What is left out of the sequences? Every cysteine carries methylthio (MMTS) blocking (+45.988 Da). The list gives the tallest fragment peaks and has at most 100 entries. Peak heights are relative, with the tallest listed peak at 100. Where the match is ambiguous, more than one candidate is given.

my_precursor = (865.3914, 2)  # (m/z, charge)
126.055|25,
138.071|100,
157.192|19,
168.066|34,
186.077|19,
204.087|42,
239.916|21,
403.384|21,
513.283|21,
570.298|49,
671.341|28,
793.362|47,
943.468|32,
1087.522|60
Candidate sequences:
- SGPSGEQGSSGQTGPSGPR 0.90
Modified residues: none
Precursor mass error: +1.1 ppm
Intensity explained: 46%
Backbone bonds with an ion: 6 of 18
Measured neutral mass: 1728.768 Da
Termini: one end was not made by the enzyme
Fragment matches:
y5 513.283
y6 570.298
y7 671.341
y17^2+ 793.362
y10 943.468
y12 1087.522

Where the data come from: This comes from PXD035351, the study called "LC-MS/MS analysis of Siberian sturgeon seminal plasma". The sample analysed here came from Acipenser baerii. The sample: material: seminal plasma; treatment: LH-RH injection. The peptides result from digestion with trypsin. Spectra from Orbitrap Exploris 480.